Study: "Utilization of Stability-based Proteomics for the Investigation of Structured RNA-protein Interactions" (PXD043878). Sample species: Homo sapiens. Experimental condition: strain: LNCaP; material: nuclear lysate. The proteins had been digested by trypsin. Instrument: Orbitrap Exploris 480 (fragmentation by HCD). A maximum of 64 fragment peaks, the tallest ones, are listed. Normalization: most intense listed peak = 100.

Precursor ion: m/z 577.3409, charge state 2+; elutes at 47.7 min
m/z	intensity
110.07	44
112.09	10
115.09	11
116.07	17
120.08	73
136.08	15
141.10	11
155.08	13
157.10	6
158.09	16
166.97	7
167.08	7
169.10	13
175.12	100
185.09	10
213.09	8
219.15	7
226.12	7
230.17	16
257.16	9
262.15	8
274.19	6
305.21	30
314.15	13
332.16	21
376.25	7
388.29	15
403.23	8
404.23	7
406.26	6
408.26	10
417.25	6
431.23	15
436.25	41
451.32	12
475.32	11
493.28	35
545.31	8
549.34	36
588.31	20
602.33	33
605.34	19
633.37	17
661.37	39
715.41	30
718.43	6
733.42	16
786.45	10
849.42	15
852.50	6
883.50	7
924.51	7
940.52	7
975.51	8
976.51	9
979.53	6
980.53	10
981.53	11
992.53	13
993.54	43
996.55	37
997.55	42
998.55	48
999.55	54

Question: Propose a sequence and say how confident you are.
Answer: [TMTpro]-MLPSFVR, very strong, 99%

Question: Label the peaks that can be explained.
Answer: y1 = 175.12, immonium F = 120.08, b1 = 436.25, b2 = 549.34, b4-H2O = 715.41, cleaved tag = 305.21, internal PSF = 332.16, y5-NH3 = 588.31, y5 = 605.34, b4 = 733.42, y1-NH3 = 158.09, internal PSFV = 431.23, internal PSF-H2O = 314.15, immonium R-NH3 = 112.09, a1 = 408.26, y2-NH3 = 257.16, y3-NH3 = 404.23, y6 = 718.43, y2 = 274.19

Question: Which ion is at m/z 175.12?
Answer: Assignment for m/z 175.12: y1, i.e. the last residue (R), charge 1+.

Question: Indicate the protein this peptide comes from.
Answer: Hexokinase-1 (HK1, P19367), residues 511 to 517.

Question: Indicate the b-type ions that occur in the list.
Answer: b1, b2 and b4.

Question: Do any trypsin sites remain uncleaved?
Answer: Missed cleavages: none.